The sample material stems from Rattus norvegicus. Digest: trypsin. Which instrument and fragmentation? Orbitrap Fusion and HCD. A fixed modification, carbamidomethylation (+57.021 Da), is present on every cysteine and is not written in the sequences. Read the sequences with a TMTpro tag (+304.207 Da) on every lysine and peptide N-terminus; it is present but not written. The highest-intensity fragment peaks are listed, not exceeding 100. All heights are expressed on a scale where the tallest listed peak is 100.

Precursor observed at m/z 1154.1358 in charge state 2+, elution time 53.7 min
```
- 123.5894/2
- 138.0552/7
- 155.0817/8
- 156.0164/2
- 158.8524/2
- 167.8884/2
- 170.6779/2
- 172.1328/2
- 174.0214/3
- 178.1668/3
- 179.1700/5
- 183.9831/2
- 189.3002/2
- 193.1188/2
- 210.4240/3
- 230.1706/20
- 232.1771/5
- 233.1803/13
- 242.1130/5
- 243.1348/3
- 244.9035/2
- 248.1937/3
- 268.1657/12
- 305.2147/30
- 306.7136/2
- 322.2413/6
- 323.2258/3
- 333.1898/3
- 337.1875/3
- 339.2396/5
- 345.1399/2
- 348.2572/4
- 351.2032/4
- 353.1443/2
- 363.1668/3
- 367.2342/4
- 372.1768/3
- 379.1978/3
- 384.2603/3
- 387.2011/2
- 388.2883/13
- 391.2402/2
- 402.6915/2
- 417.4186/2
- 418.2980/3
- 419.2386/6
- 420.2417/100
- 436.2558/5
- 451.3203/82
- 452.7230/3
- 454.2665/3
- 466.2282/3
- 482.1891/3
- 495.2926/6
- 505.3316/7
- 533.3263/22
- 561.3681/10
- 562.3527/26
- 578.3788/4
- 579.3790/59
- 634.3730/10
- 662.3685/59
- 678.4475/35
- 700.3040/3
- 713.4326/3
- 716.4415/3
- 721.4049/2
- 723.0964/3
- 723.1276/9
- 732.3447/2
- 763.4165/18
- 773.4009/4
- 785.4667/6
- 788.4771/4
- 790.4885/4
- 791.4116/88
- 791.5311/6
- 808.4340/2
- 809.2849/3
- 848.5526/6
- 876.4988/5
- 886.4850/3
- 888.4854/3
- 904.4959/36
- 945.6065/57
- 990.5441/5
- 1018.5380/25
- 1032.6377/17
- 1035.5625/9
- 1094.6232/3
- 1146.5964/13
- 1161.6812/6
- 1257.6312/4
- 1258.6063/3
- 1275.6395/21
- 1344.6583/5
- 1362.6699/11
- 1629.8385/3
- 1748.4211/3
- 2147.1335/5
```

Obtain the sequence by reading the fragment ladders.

Precursor: m/z 1154.1358; charge: 2+; neutral mass: 2306.257 Da.

y ions: C-terminus first, starting mass water plus a proton (19.018):
y1 451.3203: +432.3025 = K(+304.21)
y2 579.3790: +128.0587 = Q
y3 678.4475: +99.0685 = V
y4 791.5311: +113.0836 = L/I
y5 848.5526: +57.0215 = G
y6 945.6065: +97.0539 = P
y7 1032.6377: +87.0312 = S
y8 1161.6812: +129.0435 = E
The whole peptide (MH+) lies 1145.58 above the last y ion, matching unidentified residues

Starting from a proton (1.007), the b series reads from the N-terminus:
b1 420.2417: +419.2344 = D with the terminal +304.21
b2 533.3263: +113.0846 = L/I
b3 662.3685: +129.0422 = E
b4 791.4116: +129.0431 = E
b5 904.4959: +113.0843 = L/I
b6 1018.5380: +114.0421 = N
b7 1146.5964: +128.0584 = Q
b8 1275.6395: +129.0431 = E
b9 1362.6699: +87.0304 = S
b? 1629.8385: +267.1686 = unidentified residues
Final b -> MH+ less water: 659.42 = unidentified residues

With a calculated mass of 2306.261 Da, DLEELNQESPGLVQK is the matched peptide. The ladders do not distinguish L from I.

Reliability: very strong, 99%
Matched peaks: internal PG = 155.0817; internal SPG = 242.1130; internal LE = 243.1348; internal PGL = 268.1657; whole tag = 305.2147; internal QES = 345.1399; internal PGLV = 367.2342; internal LEE = 372.1768; b1 = 420.2417; y1 = 451.3203; internal PGLVQ = 495.2926; a2 = 505.3316; b2 = 533.3263; y2-H2O = 561.3681; y2-NH3 = 562.3527; y2 = 579.3790; a3 = 634.3730; b3 = 662.3685; y3 = 678.4475; a4 = 763.4165; b4-H2O = 773.4009; b4 = 791.4116; y4 = 791.5311; y5 = 848.5526; a5 = 876.4988; b5-H2O = 886.4850; b5 = 904.4959; y6 = 945.6065; a6 = 990.5441; b6 = 1018.5380; y7 = 1032.6377; b7 = 1146.5964; y8 = 1161.6812; b8-H2O = 1257.6312; b8-NH3 = 1258.6063; b8 = 1275.6395; b9-H2O = 1344.6583; b9 = 1362.6699; b12 = 1629.8385